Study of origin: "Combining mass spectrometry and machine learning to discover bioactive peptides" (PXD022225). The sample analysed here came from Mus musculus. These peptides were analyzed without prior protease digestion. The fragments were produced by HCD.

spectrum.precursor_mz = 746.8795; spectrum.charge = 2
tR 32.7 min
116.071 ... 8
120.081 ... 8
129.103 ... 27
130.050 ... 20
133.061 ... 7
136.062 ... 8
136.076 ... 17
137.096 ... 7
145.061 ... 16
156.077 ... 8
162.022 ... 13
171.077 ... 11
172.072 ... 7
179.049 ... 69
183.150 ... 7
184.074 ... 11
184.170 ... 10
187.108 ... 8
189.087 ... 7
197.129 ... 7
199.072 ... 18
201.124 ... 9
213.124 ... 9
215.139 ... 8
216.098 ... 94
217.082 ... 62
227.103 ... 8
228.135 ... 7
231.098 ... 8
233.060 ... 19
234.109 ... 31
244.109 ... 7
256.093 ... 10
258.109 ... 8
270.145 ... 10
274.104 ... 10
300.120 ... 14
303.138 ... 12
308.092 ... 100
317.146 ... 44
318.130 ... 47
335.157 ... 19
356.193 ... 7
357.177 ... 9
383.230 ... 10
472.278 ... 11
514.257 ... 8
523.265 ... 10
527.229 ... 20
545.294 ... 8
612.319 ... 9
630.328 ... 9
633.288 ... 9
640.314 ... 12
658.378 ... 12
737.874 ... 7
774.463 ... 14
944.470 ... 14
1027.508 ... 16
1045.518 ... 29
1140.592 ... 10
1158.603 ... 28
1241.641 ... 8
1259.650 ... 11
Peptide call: KSVTELNGDTITNT (90%)
Modified residues: none
Molecular formula: C61H105N17O26
Theoretical neutral mass: 1491.7417 Da
Error: +1.9 ppm
Explained intensity: 50%
Backbone bonds with an ion: 6 of 13
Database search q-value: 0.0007
Protein: Fatty acid-binding protein, liver (Fabp1, P12710)
Residues: 99-112
Measured neutral mass: 1491.744 Da
Order not shown by the fragments: K1-E5, N7-D9, N13-T14
Fragment assignments:
internal NG	172.072
internal SV	187.108
internal TI-H2O	197.129
internal VT	201.124
internal TI	215.139
y2-H2O	216.098
y2-NH3	217.082
internal LN	228.135
internal TE	231.098
y2	234.109
internal GDT-H2O	256.093
internal GDT	274.104
y3-H2O	317.146
y3-NH3	318.130
y3	335.157
internal ELN	357.177
b10-H2O²⁺	514.257
b10²⁺	523.265
b5	545.294
b12²⁺	630.328
b6	658.378
parent-H2O²⁺	737.874
b9	944.470
b10-H2O	1027.508
b10	1045.518
b11-H2O	1140.592
b11	1158.603
b12-H2O	1241.641
b12	1259.650